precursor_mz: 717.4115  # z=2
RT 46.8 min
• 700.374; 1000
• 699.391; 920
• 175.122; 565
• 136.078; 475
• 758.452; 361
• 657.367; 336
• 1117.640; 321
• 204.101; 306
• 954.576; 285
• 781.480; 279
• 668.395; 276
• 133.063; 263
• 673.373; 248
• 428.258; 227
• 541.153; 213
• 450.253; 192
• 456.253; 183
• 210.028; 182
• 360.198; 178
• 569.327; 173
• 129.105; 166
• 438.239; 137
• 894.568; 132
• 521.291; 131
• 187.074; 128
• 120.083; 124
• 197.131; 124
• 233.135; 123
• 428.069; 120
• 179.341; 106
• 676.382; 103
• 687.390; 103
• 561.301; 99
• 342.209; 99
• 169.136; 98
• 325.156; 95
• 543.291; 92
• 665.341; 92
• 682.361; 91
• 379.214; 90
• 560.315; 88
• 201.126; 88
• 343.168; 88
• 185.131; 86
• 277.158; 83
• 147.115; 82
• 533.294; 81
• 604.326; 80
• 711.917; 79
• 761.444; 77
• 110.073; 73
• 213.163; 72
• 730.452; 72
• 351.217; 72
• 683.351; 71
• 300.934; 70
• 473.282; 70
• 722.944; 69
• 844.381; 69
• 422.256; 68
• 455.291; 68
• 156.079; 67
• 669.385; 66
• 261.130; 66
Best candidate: KISTTAGVPVYIAN (prob. 0.90)
PTMs: none
Formula: C65H108N16O20
Monoisotopic mass: 1432.7926 Da
Error: +11.1 ppm
Matched intensity: 25%
Cleavages seen: 6 of 13
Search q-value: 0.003
Neutral mass: 1432.808 Da
Peptide ends: one end was not made by the enzyme
Ion assignments: 133.063 y1+, 204.101 y2+, 676.382 y6+, 758.452 b8+, 428.258 b9++, 954.576 b10+, 1117.640 b11+, 187.074 y2-NH3+, 730.452 a8+, 360.198 internal-PVY, 473.282 internal-PVYI, 136.078 imm Y

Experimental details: Experimental condition: material: bacterial cells; medium: meat simulation medium; time: exponential growth phase. Digestion protease: trypsin. Instrument: Q Exactive HF-X; fragmentation: HCD.